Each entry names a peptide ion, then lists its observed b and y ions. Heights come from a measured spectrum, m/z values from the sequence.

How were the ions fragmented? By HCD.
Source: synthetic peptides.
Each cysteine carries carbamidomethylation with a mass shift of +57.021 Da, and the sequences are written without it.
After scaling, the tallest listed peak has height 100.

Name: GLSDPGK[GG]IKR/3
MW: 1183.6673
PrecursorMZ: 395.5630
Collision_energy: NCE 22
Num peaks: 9
171.113 11 b2+
175.119 1 y1+
258.145 1 b3+
406.759 90 y6++
416.298 1 y3+
464.272 8 y7++
507.788 100 y8++
715.457 1 y5+
812.510 2 y6+

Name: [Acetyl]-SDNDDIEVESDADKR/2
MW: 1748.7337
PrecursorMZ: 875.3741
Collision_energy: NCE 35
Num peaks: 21
175.119 34 y1+
245.077 2 b2+
303.214 100 y2+
359.120 5 b3+
418.241 4 y3+
460.228 2 y8++
474.147 3 b4+
489.278 27 y4+
524.749 1 y9++
581.291 2 y10++
589.174 12 b5+
604.305 8 y5+
638.804 6 y11++
691.337 28 y6+
702.258 3 b6+
820.380 34 y7+
919.448 33 y8+
1048.491 36 y9+
1161.575 17 y10+
1276.602 8 y11+
1391.629 7 y12+

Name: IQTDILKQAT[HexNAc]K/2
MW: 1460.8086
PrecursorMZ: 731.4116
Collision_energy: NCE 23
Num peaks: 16
147.113 31 y1+
242.150 100 b2+
343.198 34 b3+
458.225 14 b4+
522.277 8 y3+
571.309 13 b5+
610.840 12 y9++
650.336 10 y4+
674.870 14 y10++
684.393 13 b6+
778.430 10 y5+
891.515 22 y6+
940.546 12 b8+
1004.599 9 y7+
1011.583 12 b9+
1220.673 47 y9+

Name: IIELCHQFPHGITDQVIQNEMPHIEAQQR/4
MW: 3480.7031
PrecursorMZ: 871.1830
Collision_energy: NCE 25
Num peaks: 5
227.175 100 b2+
489.759 100 y8++
723.372 100 b12++
944.972 100 b16++
978.512 100 y8+

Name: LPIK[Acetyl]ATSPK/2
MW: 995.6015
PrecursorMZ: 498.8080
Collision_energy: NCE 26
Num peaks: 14
211.144 7 b2+
244.166 4 y2+
324.228 1 b3+
331.198 2 y3+
393.740 4 y7++
432.245 2 y4+
442.266 100 y8++
494.334 2 b4+
503.282 6 y5+
565.371 1 b5+
673.388 11 y6+
753.451 1 b7+
786.472 11 y7+
883.525 8 y8+

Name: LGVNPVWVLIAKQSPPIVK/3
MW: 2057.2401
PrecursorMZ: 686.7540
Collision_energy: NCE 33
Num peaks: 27
147.113 24 y1+
171.113 37 b2+
246.181 25 y2+
270.181 25 b3+
384.224 26 b4+
448.782 5 y8++
456.318 11 y4+
481.277 2 b5+
484.300 3 y9++
540.842 6 y10++
553.371 67 y5+
597.384 22 y11++
640.403 33 y6+
646.919 14 y12++
739.958 42 y13++
768.461 30 y7+
789.492 18 y14++
838.019 100 y15++
865.493 7 b8+
895.040 36 y16++
896.556 35 y8+
967.594 49 y9+
973.085 15 y18++
1080.678 37 y10+
1193.762 33 y11+
1292.830 18 y12+
1478.909 12 y13+

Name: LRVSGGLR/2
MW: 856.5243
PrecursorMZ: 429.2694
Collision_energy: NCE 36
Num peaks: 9
175.119 100 y1+
270.192 13 b2+
372.727 14 y7++
402.246 13 y4+
489.278 58 y5+
513.314 3 b5+
570.336 72 b6+
588.346 92 y6+
683.420 15 b7+

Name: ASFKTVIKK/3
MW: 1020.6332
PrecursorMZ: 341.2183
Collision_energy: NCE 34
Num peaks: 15
147.113 84 y1+
159.076 20 b2+
194.650 2 y3++
217.624 1 b4++
275.208 100 y2+
358.755 16 y6++
388.292 56 y3+
432.289 11 y7++
434.240 3 b4+
475.805 9 y8++
487.360 24 y4+
535.287 8 b5+
588.408 92 y5+
634.356 2 b6+
716.503 44 y6+